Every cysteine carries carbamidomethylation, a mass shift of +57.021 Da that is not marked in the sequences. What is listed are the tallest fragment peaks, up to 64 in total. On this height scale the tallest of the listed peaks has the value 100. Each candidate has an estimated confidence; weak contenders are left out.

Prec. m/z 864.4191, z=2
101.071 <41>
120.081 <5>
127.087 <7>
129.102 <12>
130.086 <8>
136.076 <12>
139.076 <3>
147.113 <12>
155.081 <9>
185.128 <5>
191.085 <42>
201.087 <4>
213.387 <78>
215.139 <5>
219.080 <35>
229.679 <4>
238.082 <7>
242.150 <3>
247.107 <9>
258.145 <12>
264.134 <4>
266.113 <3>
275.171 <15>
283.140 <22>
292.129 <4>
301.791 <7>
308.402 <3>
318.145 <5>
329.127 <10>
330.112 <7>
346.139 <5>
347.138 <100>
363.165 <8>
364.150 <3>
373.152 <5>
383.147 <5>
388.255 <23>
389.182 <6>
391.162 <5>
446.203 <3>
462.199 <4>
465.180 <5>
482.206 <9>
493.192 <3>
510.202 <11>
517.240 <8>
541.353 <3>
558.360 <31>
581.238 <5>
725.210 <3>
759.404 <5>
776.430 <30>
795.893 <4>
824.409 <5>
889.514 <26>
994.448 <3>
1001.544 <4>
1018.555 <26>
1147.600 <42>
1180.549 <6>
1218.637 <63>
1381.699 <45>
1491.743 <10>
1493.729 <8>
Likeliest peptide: M(ox)AQYAEELW(diox)GLLQK, 90%
Formula: C77H118N18O25S
Monoisotopic mass: 1726.8236 Da
Precursor error: +0.0 ppm
Matched intensity: 78%
Cleavages seen: 11 of 13
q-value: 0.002
Marked peaks:
ion	m/z
b3	347.138
y10	1218.637
y11	1381.699
a2	191.085
y9	1147.600
imm Q	101.071
b2	219.080
y5	558.360
y6	776.430
y8	1018.555
y7	889.514
y3	388.255
b3-CH4SO	283.140
y2	275.171
imm Y	136.076
y2-NH3	258.145
y1-H2O	129.102
y1	147.113
b4	510.202
b3-H2O	329.127
y12-H2O	1491.743
a4	482.206
b2-CH4SO	155.081
internal AQY	363.165
y1-NH3	130.086
b5-CH4SO	517.240
b3-NH3	330.112
internal LW(diox)G	389.182
internal YAE-H2O	346.139
b5	581.238
y6-NH3	759.404
internal AE	201.087
internal QY-CO	264.134
internal QY	292.129
internal LQ	242.150
internal YAEE	493.192
b4-CH4SO	446.203
internal YAE	364.150

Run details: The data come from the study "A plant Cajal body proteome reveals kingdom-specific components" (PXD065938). The sample material stems from Nicotiana benthamiana. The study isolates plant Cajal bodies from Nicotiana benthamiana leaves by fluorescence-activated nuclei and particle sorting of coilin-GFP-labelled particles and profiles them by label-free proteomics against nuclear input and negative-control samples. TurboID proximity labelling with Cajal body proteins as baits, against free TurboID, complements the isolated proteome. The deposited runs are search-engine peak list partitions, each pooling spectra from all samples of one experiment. Protein digestion was performed with trypsin. Processing: isotope clusters collapsed and converted to charge 1; other peaks left as measured.